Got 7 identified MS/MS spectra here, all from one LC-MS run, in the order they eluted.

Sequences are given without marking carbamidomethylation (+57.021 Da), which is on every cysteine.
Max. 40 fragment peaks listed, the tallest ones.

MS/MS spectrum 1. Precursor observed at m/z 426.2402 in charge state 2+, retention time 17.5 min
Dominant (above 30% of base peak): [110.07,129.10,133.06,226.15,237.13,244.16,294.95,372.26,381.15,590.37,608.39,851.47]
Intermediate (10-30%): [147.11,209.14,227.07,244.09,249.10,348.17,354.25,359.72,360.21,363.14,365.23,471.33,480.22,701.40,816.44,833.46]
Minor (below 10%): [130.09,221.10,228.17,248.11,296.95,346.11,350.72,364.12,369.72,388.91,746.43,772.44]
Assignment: DQHVKPK
Confidence in the match: 99%
Formula: C37H62N12O11
Calculated monoisotopic mass: 850.4661 Da
Bonds covered: 5 of 6
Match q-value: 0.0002
Annotation: 110.07 is imm(H) | 129.10 is y1-H2O | 130.09 is y1-NH3 | 147.11 is y1 | 209.14 is int(HV-CO) | 226.15 is y2-H2O | 227.07 is b2-NH3 | 228.17 is int(VK) | 237.13 is int(HV) | 244.09 is b2 | 244.16 is y2 | 354.25 is y3-H2O | 360.21 is y6-NH3²⁺ | 363.14 is b3-H2O | 364.12 is b3-NH3 | 365.23 is int(HVK) | 372.26 is y3 | 381.15 is b3 | 471.33 is y4 | 480.22 is b4 | 608.39 is y5 | 851.47 is precursor

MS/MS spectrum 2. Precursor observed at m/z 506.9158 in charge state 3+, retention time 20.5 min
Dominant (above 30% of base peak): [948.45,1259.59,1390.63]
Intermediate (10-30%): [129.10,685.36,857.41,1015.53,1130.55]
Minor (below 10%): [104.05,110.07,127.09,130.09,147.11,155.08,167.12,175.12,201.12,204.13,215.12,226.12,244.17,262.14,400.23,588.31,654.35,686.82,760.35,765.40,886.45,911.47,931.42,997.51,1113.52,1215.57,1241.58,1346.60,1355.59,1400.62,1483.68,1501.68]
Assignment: KMEDSSRPSTPQR
Confidence in the match: 99%
Formula: C60H103N21O23S
Calculated monoisotopic mass: 1517.7256 Da
Bonds covered: 8 of 12
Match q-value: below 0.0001
Annotation: 104.05 is imm(M) | 175.12 is y1 | 226.12 is int(PQ) | 400.23 is y3 | 588.31 is y5 | 685.36 is y6 | 686.82 is y12-H2O²⁺ | 911.47 is y8-NH3 | 931.42 is b8 | 997.51 is y9-H2O | 1015.53 is y9 | 1113.52 is y10-NH3 | 1130.55 is y10 | 1241.58 is y11-H2O | 1259.59 is y11 | 1390.63 is y12

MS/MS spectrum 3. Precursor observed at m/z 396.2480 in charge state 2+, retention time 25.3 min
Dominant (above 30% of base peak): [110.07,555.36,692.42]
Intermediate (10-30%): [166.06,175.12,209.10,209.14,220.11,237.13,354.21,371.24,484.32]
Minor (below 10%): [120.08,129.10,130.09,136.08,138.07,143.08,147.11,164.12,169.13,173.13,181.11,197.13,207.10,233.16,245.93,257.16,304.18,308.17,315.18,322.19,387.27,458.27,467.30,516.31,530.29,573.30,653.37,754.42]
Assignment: VHALPVR
Confidence in the match: 99%
Formula: C36H62N12O8
Calculated monoisotopic mass: 790.4814 Da
Bonds covered: 5 of 6
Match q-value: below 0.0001
Annotation: 110.07 is imm(H) | 169.13 is int(PV-CO) | 175.12 is y1 | 181.11 is int(HA-CO) | 197.13 is int(PV) | 209.10 is int(HA) | 209.14 is a2 | 237.13 is b2 | 257.16 is y2-NH3 | 308.17 is b3 | 322.19 is int(HAL) | 354.21 is y3-NH3 | 371.24 is y3 | 467.30 is y4-NH3 | 484.32 is y4 | 555.36 is y5 | 692.42 is y6
Looks chimeric with: KGDMTHELVR (3+, m/z 395.87): 387.27 is y3 | 516.31 is y4 | 653.37 is y5 | 754.42 is y6

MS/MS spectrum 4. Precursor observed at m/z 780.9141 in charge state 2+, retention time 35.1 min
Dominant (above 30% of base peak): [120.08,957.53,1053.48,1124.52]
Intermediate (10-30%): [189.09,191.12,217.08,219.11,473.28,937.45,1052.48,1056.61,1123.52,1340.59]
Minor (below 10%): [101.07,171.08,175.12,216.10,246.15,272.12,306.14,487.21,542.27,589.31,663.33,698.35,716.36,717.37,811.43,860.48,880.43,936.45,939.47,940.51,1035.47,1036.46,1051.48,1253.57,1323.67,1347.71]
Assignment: TSTSQVPSQGTLNLK
Confidence in the match: 90%
Formula: C65H113N19O25
Calculated monoisotopic mass: 1559.8155 Da
Bonds covered: 4 of 14
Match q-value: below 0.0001
Annotation: 101.07 is imm(Q) | 171.08 is b2-H2O | 189.09 is b2 | 272.12 is b3-H2O | 487.21 is b5-H2O | 860.48 is y8 | 940.51 is y9-NH3 | 957.53 is y9 | 1056.61 is y10

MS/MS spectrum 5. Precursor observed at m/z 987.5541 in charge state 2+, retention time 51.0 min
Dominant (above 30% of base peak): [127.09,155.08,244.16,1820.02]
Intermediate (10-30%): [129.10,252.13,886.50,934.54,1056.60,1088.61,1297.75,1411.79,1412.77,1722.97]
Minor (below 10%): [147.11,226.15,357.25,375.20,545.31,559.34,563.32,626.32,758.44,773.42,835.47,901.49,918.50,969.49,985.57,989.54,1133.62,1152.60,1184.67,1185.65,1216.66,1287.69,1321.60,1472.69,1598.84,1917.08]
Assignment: GPPPTLNLQAVQAQTTLPK
Confidence in the match: 99%
Formula: C88H148N24O27
Calculated monoisotopic mass: 1973.0946 Da
Bonds covered: 15 of 18
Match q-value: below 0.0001
Annotation: 127.09 is a2 | 129.10 is y1-H2O | 147.11 is y1 | 155.08 is b2 | 226.15 is y2-H2O | 244.16 is y2 | 252.13 is b3 | 357.25 is y3 | 545.31 is b6-H2O | 559.34 is y5 | 563.32 is b6 | 758.44 is y7 | 773.42 is b8-NH3 | 886.50 is y8 | 918.50 is b9 | 985.57 is y9 | 989.54 is b10 | 1056.60 is y10 | 1088.61 is b11 | 1184.67 is y11 | 1216.66 is b12 | 1287.69 is b13 | 1297.75 is y12 | 1411.79 is y13 | 1722.97 is y16 | 1820.02 is y17 | 1917.08 is y18

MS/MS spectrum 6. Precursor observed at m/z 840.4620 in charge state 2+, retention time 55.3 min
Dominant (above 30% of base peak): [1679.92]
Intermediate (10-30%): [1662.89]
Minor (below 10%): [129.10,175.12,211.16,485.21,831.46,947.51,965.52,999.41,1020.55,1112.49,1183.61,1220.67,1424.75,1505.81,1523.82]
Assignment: RVIQYFASIAAIGDR
Confidence in the match: 90%
Formula: C76H122N22O21
Calculated monoisotopic mass: 1678.9155 Da
Bonds covered: 7 of 14
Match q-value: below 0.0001
Annotation: 175.12 is y1 | 831.46 is precursor-H2O²⁺ | 947.51 is b8-H2O | 965.52 is b8 | 1020.55 is y10 | 1183.61 is y11 | 1220.67 is b11 | 1424.75 is y13 | 1505.81 is b14 | 1523.82 is y14 | 1679.92 is precursor

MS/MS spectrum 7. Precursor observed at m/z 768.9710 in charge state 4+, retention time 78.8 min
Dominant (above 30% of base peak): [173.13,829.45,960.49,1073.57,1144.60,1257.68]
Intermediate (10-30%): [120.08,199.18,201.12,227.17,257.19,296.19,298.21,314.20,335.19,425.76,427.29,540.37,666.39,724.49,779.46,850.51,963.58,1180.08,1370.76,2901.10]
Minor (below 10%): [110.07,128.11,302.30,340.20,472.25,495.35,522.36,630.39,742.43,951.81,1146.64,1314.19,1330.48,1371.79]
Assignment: SIPNKLGGVLALILSILILALMPFLHTSK
Confidence in the match: 90%
Formula: C146H250N34O35S
Calculated monoisotopic mass: 3071.8549 Da
Bonds covered: 10 of 28
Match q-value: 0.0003
Annotation: 110.07 is imm(H) | 120.08 is imm(F) | 173.13 is a2 | 199.18 is int(LI-CO) | 201.12 is b2 | 227.17 is int(LI) | 296.19 is int(ILS-H2O) | 298.21 is int(LAL) | 314.20 is int(ILS) | 335.19 is y3 | 340.20 is int(PNK) | 427.29 is int(LILS) | 472.25 is y4 | 630.39 is b13-NH3²⁺ | 742.43 is y13²⁺ | 829.45 is y7 | 960.49 is y8 | 1073.57 is y9 | 1144.60 is y10 | 1257.68 is y11 | 1370.76 is y12

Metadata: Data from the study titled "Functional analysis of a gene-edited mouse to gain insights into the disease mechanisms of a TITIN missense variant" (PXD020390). Organism: Mus musculus. Sample details: material: heart. Protease for the digest: trypsin. Acquired on Q Exactive.